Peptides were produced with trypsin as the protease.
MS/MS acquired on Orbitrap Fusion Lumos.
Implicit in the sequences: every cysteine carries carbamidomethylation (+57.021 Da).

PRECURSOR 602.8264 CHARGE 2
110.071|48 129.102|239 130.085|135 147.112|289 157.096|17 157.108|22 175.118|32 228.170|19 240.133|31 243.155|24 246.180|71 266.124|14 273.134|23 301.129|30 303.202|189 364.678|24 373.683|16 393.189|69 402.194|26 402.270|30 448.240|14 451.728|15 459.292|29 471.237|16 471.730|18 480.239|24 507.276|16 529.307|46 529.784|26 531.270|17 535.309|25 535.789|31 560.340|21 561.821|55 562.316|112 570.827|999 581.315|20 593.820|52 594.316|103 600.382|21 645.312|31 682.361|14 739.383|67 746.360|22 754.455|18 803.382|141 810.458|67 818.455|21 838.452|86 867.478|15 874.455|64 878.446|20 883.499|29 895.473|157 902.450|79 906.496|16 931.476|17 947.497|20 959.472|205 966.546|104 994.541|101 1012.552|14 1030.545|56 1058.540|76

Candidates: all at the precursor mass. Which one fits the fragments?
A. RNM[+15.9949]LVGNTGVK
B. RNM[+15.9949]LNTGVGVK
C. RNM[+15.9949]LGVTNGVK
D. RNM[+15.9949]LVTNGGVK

B, peptide RNM[+15.9949]LNTGVGVK. For the b and y ions, the match counts are 10 for A, 17 for B, 10 for C and 10 for D.

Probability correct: 99%
Peaks accounted for: [(129.102, "y1-H2O"), (130.085, "y1-NH3"), (147.112, "y1"), (157.096, "internal GV"), (228.170, "y2-H2O"), (243.155, "a2"), (246.180, "y2"), (303.202, "y3"), (364.678, "b6-H2O^2+"), (373.683, "b6^2+"), (393.189, "b7-H2O^2+"), (402.194, "b7^2+"), (402.270, "y4"), (451.728, "b8^2+"), (459.292, "y5"), (471.237, "b9-H2O^2+"), (471.730, "b9-NH3^2+"), (480.239, "b9^2+"), (531.270, "b4"), (560.340, "y6"), (570.827, "parent-CH4SO^2+"), (581.315, "b5-CH4SO"), (593.820, "parent-H2O^2+"), (594.316, "parent-NH3^2+"), (645.312, "b5"), (682.361, "b6-CH4SO"), (739.383, "b7-CH4SO"), (746.360, "b6"), (803.382, "b7"), (838.452, "b8-CH4SO"), (874.455, "a8"), (895.473, "b9-CH4SO"), (902.450, "b8"), (931.476, "a9"), (959.472, "b9"), (994.541, "b10-CH4SO"), (1030.545, "a10"), (1058.540, "b10")]